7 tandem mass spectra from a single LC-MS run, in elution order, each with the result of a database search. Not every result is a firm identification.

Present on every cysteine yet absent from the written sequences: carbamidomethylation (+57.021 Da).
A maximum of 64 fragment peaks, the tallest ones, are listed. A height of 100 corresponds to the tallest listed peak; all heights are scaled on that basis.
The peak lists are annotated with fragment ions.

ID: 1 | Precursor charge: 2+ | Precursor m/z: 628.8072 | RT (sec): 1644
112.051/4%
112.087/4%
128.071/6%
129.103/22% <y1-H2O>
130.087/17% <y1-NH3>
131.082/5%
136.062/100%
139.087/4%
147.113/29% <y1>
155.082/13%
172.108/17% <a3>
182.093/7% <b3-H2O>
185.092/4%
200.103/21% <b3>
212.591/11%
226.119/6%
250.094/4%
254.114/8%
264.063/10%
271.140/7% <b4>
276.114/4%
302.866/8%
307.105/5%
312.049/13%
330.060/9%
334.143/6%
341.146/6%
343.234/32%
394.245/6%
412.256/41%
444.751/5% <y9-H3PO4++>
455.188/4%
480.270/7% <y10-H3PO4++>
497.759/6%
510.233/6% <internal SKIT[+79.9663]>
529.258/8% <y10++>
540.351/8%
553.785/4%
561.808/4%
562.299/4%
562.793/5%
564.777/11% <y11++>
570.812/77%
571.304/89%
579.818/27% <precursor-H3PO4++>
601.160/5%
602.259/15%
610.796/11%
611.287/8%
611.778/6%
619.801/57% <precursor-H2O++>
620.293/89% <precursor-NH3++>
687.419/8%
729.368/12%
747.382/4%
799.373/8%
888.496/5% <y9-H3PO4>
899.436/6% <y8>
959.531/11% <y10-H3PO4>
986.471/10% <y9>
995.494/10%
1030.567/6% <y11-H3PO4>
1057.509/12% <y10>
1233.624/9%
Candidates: {"AGAASKIT[+79.9663]GAMAK": "85%", "anything else": "15%"}
Formula: C49H90N15O19PS
Calculated monoisotopic mass: 1255.5996 Da
Protein match: Intermembrane lipid transfer protein VPS13A (VPS13A, Q96RL7)
Organism: Homo sapiens

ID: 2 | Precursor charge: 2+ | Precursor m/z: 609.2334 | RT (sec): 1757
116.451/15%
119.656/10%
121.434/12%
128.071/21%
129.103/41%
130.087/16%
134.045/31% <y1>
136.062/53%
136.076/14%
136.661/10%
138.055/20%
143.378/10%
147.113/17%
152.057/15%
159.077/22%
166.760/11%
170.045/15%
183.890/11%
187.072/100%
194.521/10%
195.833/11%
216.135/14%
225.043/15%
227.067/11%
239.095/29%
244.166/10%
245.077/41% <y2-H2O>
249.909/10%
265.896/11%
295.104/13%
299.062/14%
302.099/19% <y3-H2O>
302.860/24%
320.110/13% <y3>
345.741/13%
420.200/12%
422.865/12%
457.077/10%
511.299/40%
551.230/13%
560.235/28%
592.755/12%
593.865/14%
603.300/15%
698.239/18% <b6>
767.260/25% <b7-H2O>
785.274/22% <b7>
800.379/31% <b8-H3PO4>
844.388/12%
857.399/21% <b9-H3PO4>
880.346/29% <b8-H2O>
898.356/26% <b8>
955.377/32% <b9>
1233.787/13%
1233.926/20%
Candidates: {"KGSS[+79.9663]EESLGED": "55%", "KGS[+79.9663]SEESLGED": "40%"}
Positional isomers that this scan does not fully resolve.
Protein match: Ankyrin-2 (ANK2, Q01484)
Organism: Homo sapiens

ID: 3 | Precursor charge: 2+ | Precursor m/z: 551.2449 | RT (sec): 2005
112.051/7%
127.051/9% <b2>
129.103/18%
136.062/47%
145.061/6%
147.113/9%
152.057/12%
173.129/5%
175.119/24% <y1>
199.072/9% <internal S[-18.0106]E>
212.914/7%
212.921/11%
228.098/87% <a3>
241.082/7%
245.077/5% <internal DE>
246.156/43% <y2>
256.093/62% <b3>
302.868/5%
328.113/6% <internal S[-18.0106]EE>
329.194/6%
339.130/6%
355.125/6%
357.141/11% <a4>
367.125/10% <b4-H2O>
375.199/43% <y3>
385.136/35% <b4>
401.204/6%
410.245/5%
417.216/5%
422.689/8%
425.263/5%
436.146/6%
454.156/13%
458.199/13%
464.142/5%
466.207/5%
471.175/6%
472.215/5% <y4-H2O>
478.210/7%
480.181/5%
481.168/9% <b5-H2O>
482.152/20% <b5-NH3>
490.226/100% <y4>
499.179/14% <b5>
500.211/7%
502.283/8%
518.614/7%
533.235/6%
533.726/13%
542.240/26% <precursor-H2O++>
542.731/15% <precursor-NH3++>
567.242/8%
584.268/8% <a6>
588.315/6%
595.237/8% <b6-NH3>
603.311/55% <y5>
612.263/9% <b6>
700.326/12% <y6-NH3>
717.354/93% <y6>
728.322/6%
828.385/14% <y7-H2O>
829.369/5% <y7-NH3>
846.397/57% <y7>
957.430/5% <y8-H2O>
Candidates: {"GS[-18.0106]EENLDEAR": "65%", "GSE[-18.0106]ENLDEAR": "25%"}
Positional isomers that this scan does not fully resolve.
Protein match: Alpha-adducin (ADD1, P35611)
Organism: Homo sapiens

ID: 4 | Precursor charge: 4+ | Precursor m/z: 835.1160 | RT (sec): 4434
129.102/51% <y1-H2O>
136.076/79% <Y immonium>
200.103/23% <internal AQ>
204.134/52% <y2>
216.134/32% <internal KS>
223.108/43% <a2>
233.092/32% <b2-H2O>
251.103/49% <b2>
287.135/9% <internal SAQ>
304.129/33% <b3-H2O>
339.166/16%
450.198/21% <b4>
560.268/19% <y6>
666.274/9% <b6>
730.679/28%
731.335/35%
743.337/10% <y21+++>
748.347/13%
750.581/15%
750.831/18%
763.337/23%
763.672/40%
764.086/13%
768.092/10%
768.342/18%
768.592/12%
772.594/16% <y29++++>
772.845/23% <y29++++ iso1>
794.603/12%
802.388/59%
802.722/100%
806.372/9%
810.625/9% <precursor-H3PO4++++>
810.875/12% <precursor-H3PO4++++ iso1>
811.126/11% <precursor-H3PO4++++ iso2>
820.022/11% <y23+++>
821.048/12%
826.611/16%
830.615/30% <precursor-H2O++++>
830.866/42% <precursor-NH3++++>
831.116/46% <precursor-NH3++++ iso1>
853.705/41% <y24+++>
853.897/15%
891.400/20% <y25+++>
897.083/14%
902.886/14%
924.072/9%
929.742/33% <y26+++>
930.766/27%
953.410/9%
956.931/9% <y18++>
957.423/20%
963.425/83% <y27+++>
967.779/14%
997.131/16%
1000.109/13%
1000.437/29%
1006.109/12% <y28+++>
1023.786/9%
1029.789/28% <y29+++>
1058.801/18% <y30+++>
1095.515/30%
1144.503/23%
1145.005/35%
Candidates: {"YSAQTDITDDSLDRKSPASSFSHST[+79.9663]PSGN[+0.9840]GK": "80%", "anything else": "20%"}

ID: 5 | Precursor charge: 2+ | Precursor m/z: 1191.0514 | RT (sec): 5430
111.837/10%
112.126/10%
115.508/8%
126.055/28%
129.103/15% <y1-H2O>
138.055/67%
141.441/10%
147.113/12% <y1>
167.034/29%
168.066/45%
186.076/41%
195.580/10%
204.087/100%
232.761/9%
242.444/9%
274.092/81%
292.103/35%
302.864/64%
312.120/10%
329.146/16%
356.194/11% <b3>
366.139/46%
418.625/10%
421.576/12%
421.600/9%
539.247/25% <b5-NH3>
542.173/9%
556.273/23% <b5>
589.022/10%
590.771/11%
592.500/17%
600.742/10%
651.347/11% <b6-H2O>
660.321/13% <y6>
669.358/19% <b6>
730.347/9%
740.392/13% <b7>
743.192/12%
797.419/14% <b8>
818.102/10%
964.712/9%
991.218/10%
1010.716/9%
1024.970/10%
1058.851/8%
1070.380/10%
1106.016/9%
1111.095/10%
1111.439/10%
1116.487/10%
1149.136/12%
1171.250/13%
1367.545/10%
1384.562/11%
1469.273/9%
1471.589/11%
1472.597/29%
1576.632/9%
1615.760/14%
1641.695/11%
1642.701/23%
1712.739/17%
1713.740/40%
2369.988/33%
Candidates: {"QVQEAIAGISNAAQATS[+79.9663]PTDEAK at M+1": "35%", "QVQEAIAGIS[+79.9663]N[+0.9840]AAQATSPTDEAK": "25%", "QVQEAIAGIS[+79.9663]NAAQ[+0.9840]ATSPTDEAK": "5%", "QVQEAIAGISNAAQAT[+79.9663]SPTDEAK at M+1": "5%", "anything else": "30%"}

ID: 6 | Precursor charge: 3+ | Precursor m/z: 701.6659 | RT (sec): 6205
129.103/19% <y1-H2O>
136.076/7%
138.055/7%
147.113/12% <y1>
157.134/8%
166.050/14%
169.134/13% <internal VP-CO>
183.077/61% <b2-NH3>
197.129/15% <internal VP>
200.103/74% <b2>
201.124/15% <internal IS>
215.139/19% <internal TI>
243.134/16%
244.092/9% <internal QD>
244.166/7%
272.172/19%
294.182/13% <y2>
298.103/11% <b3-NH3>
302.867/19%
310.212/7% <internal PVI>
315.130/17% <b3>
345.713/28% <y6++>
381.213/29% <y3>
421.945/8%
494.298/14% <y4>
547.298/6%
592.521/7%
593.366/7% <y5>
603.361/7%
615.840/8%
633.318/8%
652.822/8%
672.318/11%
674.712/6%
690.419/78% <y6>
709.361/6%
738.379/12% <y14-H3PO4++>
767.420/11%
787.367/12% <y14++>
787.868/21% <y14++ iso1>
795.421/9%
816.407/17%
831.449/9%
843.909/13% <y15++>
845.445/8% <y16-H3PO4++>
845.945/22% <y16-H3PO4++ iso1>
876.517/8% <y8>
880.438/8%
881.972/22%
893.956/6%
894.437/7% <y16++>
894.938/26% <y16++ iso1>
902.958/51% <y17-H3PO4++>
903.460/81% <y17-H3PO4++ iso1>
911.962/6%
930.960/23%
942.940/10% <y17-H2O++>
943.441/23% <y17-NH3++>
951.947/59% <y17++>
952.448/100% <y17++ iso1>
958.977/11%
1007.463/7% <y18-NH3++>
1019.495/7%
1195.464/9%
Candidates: {"AQDTISRGS[+79.9663]DDSVPVISFK at M+1": "60%", "AQDTIS[+79.9663]RGSDDSVPVISFK at M+1": "30%", "AQDTISRGSDDS[+79.9663]VPVISFK at M+1": "5%"}
Positional isomers that this scan does not fully resolve.
Protein match: Ribosomal protein S6 kinase delta-1 (RPS6KC1, Q96S38)
Organism: Homo sapiens

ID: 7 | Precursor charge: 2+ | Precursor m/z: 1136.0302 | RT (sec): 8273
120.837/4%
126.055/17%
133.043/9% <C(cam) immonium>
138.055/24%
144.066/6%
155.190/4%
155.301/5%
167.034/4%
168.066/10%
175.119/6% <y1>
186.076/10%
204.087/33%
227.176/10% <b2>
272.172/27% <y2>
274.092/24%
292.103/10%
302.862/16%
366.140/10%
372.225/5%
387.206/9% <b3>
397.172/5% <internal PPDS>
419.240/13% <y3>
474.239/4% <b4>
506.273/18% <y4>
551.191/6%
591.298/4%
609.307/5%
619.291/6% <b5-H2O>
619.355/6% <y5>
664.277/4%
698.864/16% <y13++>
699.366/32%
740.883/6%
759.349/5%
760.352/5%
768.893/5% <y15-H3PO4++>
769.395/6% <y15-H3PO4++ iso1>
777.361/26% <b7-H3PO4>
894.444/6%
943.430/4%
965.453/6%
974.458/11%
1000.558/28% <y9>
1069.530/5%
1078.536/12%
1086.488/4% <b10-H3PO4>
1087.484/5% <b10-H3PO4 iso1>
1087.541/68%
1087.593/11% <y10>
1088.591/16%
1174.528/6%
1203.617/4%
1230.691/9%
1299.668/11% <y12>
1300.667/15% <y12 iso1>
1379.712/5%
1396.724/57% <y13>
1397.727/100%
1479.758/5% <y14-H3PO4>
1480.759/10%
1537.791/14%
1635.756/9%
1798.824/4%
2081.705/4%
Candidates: {"LLCSYGT[+79.9663]PPDSPGNLLSFPR": "98%"}
Formula: C98H152N25O33PS
Calculated monoisotopic mass: 2270.0443 Da
Protein match: Phosphatidylinositol 5-phosphate 4-kinase type-2 beta (PIP4K2B, P78356)
Organism: Homo sapiens

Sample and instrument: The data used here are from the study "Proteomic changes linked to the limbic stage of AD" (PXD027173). Sample origin: Homo sapiens. Sample details: material: brain tissue, entorhinal cortex; clinical group: Alzheimer's disease (Braak stage III-IV); extract: Fe(III)-IMAC phosphopeptide enrichment. Proteins were subjected to digestion with trypsin. Spectra were acquired by HCD fragmentation; the instrument was Q Exactive HF.